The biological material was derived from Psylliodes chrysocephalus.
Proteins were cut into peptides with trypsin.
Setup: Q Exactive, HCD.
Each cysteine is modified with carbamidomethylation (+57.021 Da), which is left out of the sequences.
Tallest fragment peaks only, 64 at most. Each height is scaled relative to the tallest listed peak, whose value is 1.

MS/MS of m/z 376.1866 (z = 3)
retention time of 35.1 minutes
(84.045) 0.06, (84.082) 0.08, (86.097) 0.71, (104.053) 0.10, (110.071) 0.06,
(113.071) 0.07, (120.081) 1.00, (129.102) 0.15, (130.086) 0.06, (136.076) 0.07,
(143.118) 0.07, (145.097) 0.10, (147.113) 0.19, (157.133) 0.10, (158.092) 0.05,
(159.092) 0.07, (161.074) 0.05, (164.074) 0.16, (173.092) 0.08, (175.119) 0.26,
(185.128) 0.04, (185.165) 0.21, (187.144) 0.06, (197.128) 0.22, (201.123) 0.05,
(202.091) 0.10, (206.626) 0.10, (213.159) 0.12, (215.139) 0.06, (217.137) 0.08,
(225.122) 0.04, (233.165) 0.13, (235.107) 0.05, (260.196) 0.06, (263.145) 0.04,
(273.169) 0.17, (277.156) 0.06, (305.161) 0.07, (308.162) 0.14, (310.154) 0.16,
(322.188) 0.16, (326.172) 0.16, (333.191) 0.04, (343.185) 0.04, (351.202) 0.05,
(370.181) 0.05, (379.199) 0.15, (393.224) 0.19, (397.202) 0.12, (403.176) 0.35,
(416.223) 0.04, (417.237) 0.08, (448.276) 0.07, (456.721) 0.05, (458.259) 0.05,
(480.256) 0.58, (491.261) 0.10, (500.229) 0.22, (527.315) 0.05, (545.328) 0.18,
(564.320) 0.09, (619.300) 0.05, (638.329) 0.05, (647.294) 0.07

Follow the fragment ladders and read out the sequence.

The precursor at m/z 376.1866, charge 3+, has a neutral mass of 1125.538 Da.

y series, read from the C-terminus, starting from water plus a proton (19.018):
y1 175.119: +156.101 = R
y2 322.188: +147.069 = F
y3 393.224: +71.036 = A
y4 480.256: +87.032 = S
From: last y ion; to: whole peptide (MH+); difference: 646.29 = a gap (residues unknown)

b ladder as read from the N-terminus, with a proton (1.007) as the base:
b? 403.176: +402.169 = a gap (residues unknown)
b? 500.229: +97.053 = P
b? 647.294: +147.065 = F

These steps get as far as [402.169 Da]PFSAFR, leaving the gaps open.

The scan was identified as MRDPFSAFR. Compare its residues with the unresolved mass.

402.169: MRD, 402.169 by calculation
Peptide mass: 1125.539 Da (calculated).

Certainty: 0.99
Peak labels:
y1	175.119
y2	322.188
y3	393.224
y4	480.256
b3	403.176
b3²⁺	202.091
b4	500.229
b5	647.294
y1-NH3	158.092
y2-NH3	305.161
a5	619.300
p-H2O³⁺	370.181
Imm-M	104.053
Imm-F	120.081